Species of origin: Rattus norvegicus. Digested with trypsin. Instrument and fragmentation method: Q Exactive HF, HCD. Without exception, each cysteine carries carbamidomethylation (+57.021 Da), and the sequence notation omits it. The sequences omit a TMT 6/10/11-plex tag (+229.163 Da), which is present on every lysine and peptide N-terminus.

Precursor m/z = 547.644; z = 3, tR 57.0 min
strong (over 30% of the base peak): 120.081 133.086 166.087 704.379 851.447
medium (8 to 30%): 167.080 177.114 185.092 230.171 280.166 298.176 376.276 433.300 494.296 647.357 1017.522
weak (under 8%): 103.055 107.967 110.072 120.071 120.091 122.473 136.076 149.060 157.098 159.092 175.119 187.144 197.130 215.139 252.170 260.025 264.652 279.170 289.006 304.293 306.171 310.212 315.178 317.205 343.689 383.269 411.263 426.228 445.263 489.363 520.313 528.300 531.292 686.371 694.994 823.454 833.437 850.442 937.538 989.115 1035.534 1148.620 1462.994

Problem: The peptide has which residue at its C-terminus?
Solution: Phenylalanine (F)

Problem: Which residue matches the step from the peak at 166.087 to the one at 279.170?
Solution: The gap amounts to 113.083; the matching residue is leucine or isoleucine (L/I) at residue mass 113.084.

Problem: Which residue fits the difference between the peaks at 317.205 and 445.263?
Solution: The peaks are 128.058 apart, matching glutamine (Q) with residue mass 128.059.

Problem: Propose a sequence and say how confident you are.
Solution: SQTTGFPSLITIF 99%

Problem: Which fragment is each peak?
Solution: 120.081 imm. F; 157.098 int PS-28; 166.087 y1; 167.080 int PS-18; 185.092 int PS; 187.144 int IT-28; 197.130 int IT-18; 215.139 int IT; 230.171 intact tag; 279.170 y2; 280.166 int PSL-18; 298.176 int PSL; 317.205 b1; 411.263 int PSLI; 445.263 b2; 528.300 b3-18; 647.357 b4; 686.371 b5-18; 704.379 b5; 823.454 a6; 833.437 b6-18; 851.447 b6; 937.538 y8; 1017.522 b8-18; 1035.534 b8; 1148.620 b9

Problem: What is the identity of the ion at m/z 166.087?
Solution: The peak at m/z 166.087 is the ion y1, which here means the last residue (F), charge 1+.